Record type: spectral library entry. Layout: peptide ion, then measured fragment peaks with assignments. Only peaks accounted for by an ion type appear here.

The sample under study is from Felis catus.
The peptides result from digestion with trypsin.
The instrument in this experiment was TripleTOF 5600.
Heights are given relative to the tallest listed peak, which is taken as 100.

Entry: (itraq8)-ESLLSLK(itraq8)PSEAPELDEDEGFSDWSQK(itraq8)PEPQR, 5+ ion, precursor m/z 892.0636
175.121 24 y1
185.091 10 internal PS
199.108 12 internal PE-CO
227.104 56 internal PE
245.078 19 internal DE
383.207 40 y3-NH3
400.233 57 y3
434.256 35 b1
503.272 10 b2-H2O
521.282 33 b2
584.260 14 internal PELDE
609.300 14 y5-NH3
626.324 100 y5
634.373 56 b3
699.281 19 internal PELDED
746.507 12 internal LSLK(itraq8)
747.451 28 b4
816.461 21 b5-H2O
834.488 43 b5
847.015 10 b10²⁺
882.535 12 b11²⁺
929.561 24 b6-H2O
947.580 21 b6
997.996 10 y14²⁺
1058.645 23 y6
1273.719 12 y8
1379.861 13 b7
1459.792 32 y9
1661.836 20 y11
1990.133 28 b13
Chance of being right: 99%

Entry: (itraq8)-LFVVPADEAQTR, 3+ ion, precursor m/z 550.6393
141.102 19 internal PA-CO
158.092 6 y1-NH3
169.095 10 internal PA
175.120 22 y1
245.078 10 internal DE
259.138 10 y2-NH3
418.292 100 b1
475.264 22 y4
484.200 5 internal PADEA
537.370 35 a2
565.366 98 b2
604.300 34 y5
612.261 4 internal PADEAQ
636.434 17 a3
664.440 33 b3
702.313 4 y6-NH3
719.329 32 y6
790.360 26 y7
869.417 4 y8-H2O
870.400 6 y8-NH3
887.428 69 y8
986.479 5 y9
Chance of being right: 99%